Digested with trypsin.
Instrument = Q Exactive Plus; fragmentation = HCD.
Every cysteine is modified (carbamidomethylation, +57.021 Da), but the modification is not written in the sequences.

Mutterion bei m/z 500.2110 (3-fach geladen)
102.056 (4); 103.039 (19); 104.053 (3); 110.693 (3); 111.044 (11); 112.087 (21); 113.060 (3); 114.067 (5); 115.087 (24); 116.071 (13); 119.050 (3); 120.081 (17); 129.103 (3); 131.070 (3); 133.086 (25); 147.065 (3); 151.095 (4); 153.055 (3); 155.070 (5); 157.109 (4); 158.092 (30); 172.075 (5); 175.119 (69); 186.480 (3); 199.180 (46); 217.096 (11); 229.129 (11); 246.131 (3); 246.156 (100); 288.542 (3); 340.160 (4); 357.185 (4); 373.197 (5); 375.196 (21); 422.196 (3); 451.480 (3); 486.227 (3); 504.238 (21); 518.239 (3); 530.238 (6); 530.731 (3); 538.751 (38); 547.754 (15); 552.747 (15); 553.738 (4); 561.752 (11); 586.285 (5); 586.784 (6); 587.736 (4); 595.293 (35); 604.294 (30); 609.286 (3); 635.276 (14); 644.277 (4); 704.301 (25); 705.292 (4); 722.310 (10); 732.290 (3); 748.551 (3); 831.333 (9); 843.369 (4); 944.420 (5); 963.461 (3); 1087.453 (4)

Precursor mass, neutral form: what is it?
1497.611 Da, found by subtracting 1.00728 from the m/z and multiplying the difference by 3.

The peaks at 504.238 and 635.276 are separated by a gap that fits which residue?
Gap 131.038: methionine (M), residue mass 131.040.

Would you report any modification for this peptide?
Yes. Modification(s): phosphorylation on S3 and phosphorylation on S6.

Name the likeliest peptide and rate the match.
LLS[Phospho]FRS[Phospho]MEEAR
Estimated confidence: 99%

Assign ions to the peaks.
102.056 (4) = immonium E; 103.039 (19) = none; 104.053 (3) = immonium M; 110.693 (3) = none; 111.044 (11) = none; 112.087 (21) = immonium R-NH3; 113.060 (3) = none; 114.067 (5) = none; 115.087 (24) = none; 116.071 (13) = none; 119.050 (3) = none; 120.081 (17) = immonium F; 129.103 (3) = none; 131.070 (3) = none; 133.086 (25) = none; 147.065 (3) = none; 151.095 (4) = none; 153.055 (3) = none; 155.070 (5) = none; 157.109 (4) = y1-H2O; 158.092 (30) = y1-NH3; 172.075 (5) = none; 175.119 (69) = y1; 186.480 (3) = none; 199.180 (46) = a2; 217.096 (11) = none; 229.129 (11) = y2-NH3; 246.131 (3) = none; 246.156 (100) = y2; 288.542 (3) = none; 340.160 (4) = none; 357.185 (4) = y3-H2O; 373.197 (5) = none; 375.196 (21) = y3; 422.196 (3) = none; 451.480 (3) = none; 486.227 (3) = y4-H2O; 504.238 (21) = y4; 518.239 (3) = none; 530.238 (6) = none; 530.731 (3) = none; 538.751 (38) = none; 547.754 (15) = none; 552.747 (15) = none; 553.738 (4) = none; 561.752 (11) = none; 586.285 (5) = none; 586.784 (6) = none; 587.736 (4) = y9-H3PO4++; 595.293 (35) = none; 604.294 (30) = none; 609.286 (3) = none; 635.276 (14) = y5; 644.277 (4) = y10-H3PO4++; 704.301 (25) = y6-H3PO4; 705.292 (4) = none; 722.310 (10) = none; 732.290 (3) = none; 748.551 (3) = none; 831.333 (9) = none; 843.369 (4) = none; 944.420 (5) = none; 963.461 (3) = none; 1087.453 (4) = none

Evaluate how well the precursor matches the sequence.
Against the calculated m/z of 500.2102, the error is +1.6 ppm.

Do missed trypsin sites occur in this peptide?
1 in total, after R5.

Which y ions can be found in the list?
y1, y2, y3, y4 and y5.